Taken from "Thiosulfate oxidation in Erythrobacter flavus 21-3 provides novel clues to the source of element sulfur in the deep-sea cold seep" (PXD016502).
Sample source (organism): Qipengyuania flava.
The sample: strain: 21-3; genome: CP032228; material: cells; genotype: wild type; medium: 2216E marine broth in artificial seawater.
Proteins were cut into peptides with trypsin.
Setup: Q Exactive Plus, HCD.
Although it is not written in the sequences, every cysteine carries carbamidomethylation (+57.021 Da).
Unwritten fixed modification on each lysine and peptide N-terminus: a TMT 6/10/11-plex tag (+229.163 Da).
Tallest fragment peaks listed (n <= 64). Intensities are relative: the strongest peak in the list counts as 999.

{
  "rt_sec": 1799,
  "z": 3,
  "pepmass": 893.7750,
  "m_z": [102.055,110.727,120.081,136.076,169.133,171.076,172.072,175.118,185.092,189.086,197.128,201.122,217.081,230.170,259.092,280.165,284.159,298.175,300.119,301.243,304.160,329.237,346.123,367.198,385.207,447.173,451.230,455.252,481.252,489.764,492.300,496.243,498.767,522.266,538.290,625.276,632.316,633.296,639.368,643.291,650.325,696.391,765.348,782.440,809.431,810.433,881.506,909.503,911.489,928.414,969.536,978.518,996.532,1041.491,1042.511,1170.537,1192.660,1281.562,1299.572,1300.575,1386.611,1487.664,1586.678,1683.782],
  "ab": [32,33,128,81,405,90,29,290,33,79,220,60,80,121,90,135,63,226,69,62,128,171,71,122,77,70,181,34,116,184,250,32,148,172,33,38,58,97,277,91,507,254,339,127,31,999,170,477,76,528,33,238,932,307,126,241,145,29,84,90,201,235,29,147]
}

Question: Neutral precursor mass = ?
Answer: A neutral mass of 2678.303 Da follows from (m/z − 1.00728) × 3.

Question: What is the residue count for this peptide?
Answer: Residue count: 21.

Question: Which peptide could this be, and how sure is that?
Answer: VYFGNVSPVTSEELYDQAFER, probability 0.99

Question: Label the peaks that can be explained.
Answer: b5 810.43; b7 996.53; y7 928.41; y5 650.33; b6 909.50; internal PV-CO 169.13; y6 765.35; y8 1041.49; y1 175.12; b3 639.37; b4 696.39; b2 492.30; y9 1170.54; b7-H2O 978.52; y12 1487.66; internal PVT 298.18; internal PV 197.13; y11 1386.61; y3 451.23; y4 522.27; b1 329.24; a6 881.51; y14 1683.78; b9 1192.66; internal PVT-H2O 280.17; y2 304.16; immonium F 120.08; a5 782.44; tag ion 230.17; y5-NH3 633.30; internal PVTSEE 643.29; internal EE 259.09; y10 13C 1300.58; internal TS-H2O 171.08; y10 1299.57; immonium Y 136.08; internal SE 217.08; internal TS 189.09; internal SPVT 385.21; internal SEE 346.12; internal TSEE 447.17; internal VSP 284.16; a1 301.24; internal VT 201.12; y5-H2O 632.32; internal SP 185.09; immonium E 102.06; internal GN 172.07; y10-H2O 1281.56

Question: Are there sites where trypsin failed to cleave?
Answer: Zero.

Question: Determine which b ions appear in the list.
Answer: b1, b2, b3, b4, b5, b6, b7 and b9.

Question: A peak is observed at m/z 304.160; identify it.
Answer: m/z 304.160 is due to y2, that is, the last 2 residues (ER), charge 1+.

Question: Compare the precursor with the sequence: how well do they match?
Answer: The error is -1.3 ppm, given a calculated m/z of 893.7762.